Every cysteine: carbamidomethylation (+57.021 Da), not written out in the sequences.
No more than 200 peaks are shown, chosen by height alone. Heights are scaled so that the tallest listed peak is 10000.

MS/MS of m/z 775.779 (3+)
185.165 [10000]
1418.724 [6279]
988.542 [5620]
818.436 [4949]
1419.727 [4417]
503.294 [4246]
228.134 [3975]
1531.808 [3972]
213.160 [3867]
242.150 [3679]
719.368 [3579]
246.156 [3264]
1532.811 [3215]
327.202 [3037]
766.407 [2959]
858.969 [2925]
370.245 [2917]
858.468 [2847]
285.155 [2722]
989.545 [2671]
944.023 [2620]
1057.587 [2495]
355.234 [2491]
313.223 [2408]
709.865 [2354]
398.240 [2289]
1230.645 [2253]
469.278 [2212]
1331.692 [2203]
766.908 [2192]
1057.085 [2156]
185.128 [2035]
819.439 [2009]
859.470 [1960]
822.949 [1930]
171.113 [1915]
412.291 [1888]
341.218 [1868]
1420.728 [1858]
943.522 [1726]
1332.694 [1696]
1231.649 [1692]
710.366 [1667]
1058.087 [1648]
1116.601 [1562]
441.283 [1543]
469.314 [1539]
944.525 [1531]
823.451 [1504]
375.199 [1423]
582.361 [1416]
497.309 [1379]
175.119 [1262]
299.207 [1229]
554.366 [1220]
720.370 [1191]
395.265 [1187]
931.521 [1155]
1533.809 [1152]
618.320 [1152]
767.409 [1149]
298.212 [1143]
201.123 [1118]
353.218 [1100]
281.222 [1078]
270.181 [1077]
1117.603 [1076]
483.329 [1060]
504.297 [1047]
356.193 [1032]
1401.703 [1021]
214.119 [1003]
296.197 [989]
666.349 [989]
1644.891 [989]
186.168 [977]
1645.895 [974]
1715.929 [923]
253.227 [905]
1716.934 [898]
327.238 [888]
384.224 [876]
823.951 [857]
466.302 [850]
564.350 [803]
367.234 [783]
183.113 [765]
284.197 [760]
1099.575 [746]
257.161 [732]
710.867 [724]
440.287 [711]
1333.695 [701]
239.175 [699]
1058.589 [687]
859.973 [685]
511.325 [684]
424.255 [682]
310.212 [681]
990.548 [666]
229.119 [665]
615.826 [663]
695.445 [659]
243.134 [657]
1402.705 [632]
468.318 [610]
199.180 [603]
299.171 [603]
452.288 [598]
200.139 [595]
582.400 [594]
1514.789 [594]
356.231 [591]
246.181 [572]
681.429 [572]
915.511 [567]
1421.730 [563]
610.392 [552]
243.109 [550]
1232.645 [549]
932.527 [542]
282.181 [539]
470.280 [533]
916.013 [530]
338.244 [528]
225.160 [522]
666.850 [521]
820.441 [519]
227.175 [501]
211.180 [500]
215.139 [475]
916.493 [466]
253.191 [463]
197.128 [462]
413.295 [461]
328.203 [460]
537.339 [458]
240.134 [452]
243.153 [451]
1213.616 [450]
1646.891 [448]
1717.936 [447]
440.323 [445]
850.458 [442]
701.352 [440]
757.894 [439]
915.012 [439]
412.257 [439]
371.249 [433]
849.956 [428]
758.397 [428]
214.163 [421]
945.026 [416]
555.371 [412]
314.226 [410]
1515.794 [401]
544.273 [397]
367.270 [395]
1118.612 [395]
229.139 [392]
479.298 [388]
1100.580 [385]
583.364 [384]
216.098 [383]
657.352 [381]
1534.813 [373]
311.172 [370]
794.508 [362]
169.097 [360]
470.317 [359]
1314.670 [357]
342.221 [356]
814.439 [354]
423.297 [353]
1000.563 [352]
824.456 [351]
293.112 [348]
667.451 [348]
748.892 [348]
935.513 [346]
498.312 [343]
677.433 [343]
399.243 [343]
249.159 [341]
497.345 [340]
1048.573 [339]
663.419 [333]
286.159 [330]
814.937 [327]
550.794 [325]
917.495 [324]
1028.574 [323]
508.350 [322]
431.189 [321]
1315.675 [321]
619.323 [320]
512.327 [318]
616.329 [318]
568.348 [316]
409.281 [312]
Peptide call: VLGGLGIAILSTNQGIVTDKEAR, 99%
Calculated monoisotopic mass: 2324.3064 Da
Organism: Roseburia intestinalis
Residues whose order the peaks leave open: V1-L2
Ion assignments:
m/z 175.119: y_1+ +R
m/z 246.156: y_2+ +A
m/z 375.199: y_3+ +E
m/z 503.294: y_4+ +K
m/z 618.320: y_5+ +D
m/z 719.368: y_6+ +T
m/z 818.436: y_7+ +V
m/z 931.521: y_8+ +I
m/z 988.542: y_9+ +G
m/z 1116.601: y_10+ +Q
m/z 1230.645: y_11+ +N
m/z 615.826: y_11++
m/z 1331.692: y_12+ +T
m/z 666.349: y_12++
m/z 1418.724: y_13+ +S
m/z 709.865: y_13++
m/z 1531.808: y_14+ +L
m/z 766.407: y_14++
m/z 1644.891: y_15+ +I
m/z 822.949: y_15++
m/z 1715.929: y_16+ +A
m/z 858.468: y_16++
m/z 915.012: y_17++ +I
m/z 943.522: y_18++ +G
m/z 1028.574: y_20++ +GL
m/z 1057.085: y_21++ +G
m/z 213.160: b_2+ +VL
m/z 270.181: b_3+ +G
m/z 327.202: b_4+ +G
m/z 440.287: b_5+ +L
m/z 497.309: b_6+ +G
m/z 610.392: b_7+ +I
m/z 681.429: b_8+ +A
m/z 794.508: b_9+ +I
m/z 701.352: y_6-H2O+
m/z 1099.575: y_10-NH3+
m/z 1213.616: y_11-NH3+
m/z 1314.670: y_12-NH3+
m/z 1401.703: y_13-NH3+
m/z 1514.789: y_14-NH3+
m/z 757.894: y_14-NH3++
m/z 814.439: y_15-NH3++
m/z 849.956: y_16-NH3++
m/z 1048.573: y_21-NH3++
m/z 479.298: b_6-H2O+
m/z 663.419: b_8-H2O+
m/z 185.165: a_2+
m/z 299.207: a_4+
m/z 412.291: a_5+
m/z 469.314: a_6+
m/z 582.400: a_7+
m/z 171.113: internal-LG
m/z 183.113: internal-LS-H2O
m/z 185.128: internal-IA
m/z 199.180: internal-IL-CO
m/z 201.123: internal-LS
m/z 216.098: internal-TN
m/z 227.175: internal-IL
m/z 228.134: internal-LGG
m/z 242.150: internal-GIA
m/z 243.109: internal-NQ
m/z 284.197: internal-LGI
m/z 285.155: internal-GGLG
m/z 298.212: internal-IAI
m/z 299.171: internal-QGI
m/z 341.218: internal-LGGL
m/z 355.234: internal-LGIA
m/z 398.240: internal-QGIV
m/z 431.189: internal-STNQ
m/z 186.168: a_2+ isotope
m/z 214.163: b_2+ isotope
m/z 229.139: internal-LGG isotope
m/z 243.153: internal-GIA isotope
m/z 286.159: internal-GGLG isotope
m/z 328.203: b_4+ isotope
m/z 342.221: internal-LGGL isotope
m/z 399.243: internal-QGIV isotope
m/z 413.295: a_5+ isotope
m/z 470.317: a_6+ isotope
m/z 498.312: b_6+ isotope
m/z 504.297: y_4+ isotope
m/z 616.329: y_11++ isotope
m/z 619.323: y_5+ isotope
m/z 666.850: y_12++ isotope
m/z 710.366: y_13++ isotope
m/z 710.867: y_13++ 2nd isotope
m/z 720.370: y_6+ isotope
m/z 758.397: y_14-NH3++ isotope
m/z 766.908: y_14++ isotope
m/z 767.409: y_14++ 2nd isotope
m/z 814.937: y_15-NH3++ isotope
m/z 819.439: y_7+ isotope
m/z 820.441: y_7+ 2nd isotope
m/z 823.451: y_15++ isotope
m/z 823.951: y_15++ 2nd isotope
m/z 824.456: y_15++ 3rd isotope
m/z 850.458: y_16-NH3++ isotope
m/z 858.969: y_16++ isotope
m/z 859.470: y_16++ 2nd isotope
m/z 859.973: y_16++ 3rd isotope
m/z 915.511: y_17++ isotope
m/z 916.013: y_17++ 2nd isotope
m/z 932.527: y_8+ isotope
m/z 944.023: y_18++ isotope
m/z 944.525: y_18++ 2nd isotope
m/z 945.026: y_18++ 3rd isotope
m/z 989.545: y_9+ isotope
m/z 990.548: y_9+ 2nd isotope
m/z 1057.587: y_21++ isotope
m/z 1058.087: y_21++ 2nd isotope
m/z 1058.589: y_21++ 3rd isotope
m/z 1100.580: y_10-NH3+ isotope
m/z 1117.603: y_10+ isotope
m/z 1118.612: y_10+ 2nd isotope
m/z 1231.649: y_11+ isotope
m/z 1232.645: y_11+ 2nd isotope
m/z 1315.675: y_12-NH3+ isotope
m/z 1332.694: y_12+ isotope
m/z 1333.695: y_12+ 2nd isotope
m/z 1402.705: y_13-NH3+ isotope
m/z 1419.727: y_13+ isotope
m/z 1420.728: y_13+ 2nd isotope
m/z 1421.730: y_13+ 3rd isotope
m/z 1515.794: y_14-NH3+ isotope
m/z 1532.811: y_14+ isotope
m/z 1533.809: y_14+ 2nd isotope
m/z 1534.813: y_14+ 3rd isotope
m/z 1645.895: y_15+ isotope
m/z 1646.891: y_15+ 2nd isotope
m/z 1716.934: y_16+ isotope
m/z 1717.936: y_16+ 2nd isotope

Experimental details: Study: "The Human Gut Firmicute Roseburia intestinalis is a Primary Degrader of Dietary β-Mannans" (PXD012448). In terms of species, the sample is from Roseburia intestinalis L1-82. Sample conditions: strain: L1-82; genome: PRJNA30005; medium: YCFA with 0.5% acetylated galactoglucomannan; time: mid-exponential phase. Protease used: trypsin. Fragmentation: HCD; instrument: Q Exactive.